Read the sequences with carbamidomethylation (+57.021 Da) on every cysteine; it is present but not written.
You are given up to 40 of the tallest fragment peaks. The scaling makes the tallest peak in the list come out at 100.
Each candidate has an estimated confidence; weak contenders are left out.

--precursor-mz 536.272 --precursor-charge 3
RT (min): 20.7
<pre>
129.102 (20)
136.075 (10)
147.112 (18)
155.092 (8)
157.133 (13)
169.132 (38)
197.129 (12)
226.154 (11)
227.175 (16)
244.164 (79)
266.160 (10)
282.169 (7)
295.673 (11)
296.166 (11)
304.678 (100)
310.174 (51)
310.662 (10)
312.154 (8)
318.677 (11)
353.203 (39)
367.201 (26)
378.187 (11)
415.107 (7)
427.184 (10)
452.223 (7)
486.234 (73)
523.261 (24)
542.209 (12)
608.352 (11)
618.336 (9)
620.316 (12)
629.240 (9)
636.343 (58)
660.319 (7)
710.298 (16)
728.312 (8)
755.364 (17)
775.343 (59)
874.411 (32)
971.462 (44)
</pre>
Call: HKGEALPVDDDSVPK [99%]
PTMs: none
Molecular formula: C69H111N19O25
Calculated mass: 1605.7999 Da
Intensity explained: 62%
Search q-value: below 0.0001
Protein's organism: Caenorhabditis elegans
Neutral mass: 1605.794 Da
Order not shown by the fragments: H1-K2, G3-E4, D10-V13
Annotation: y1-H2O = 129.102, y1 = 147.112, int PV-CO = 169.132, int PV = 197.129, y2-H2O = 226.154, y2 = 244.164, b2 = 266.160, int PVD = 312.154, b6++ = 318.677, b7++ = 367.201, b4 = 452.223, y9++ = 486.234, b5 = 523.261, int PVDDD = 542.209, a6 = 608.352, b6-H2O = 618.336, int PVDDDS = 629.240, b6 = 636.343, y6 = 660.319, y7 = 775.343, y8 = 874.411, y9 = 971.462

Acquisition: The sample material stems from Caenorhabditis elegans. The protein sample was treated with trypsin for digestion. Instrument: Orbitrap Exploris 480, HCD.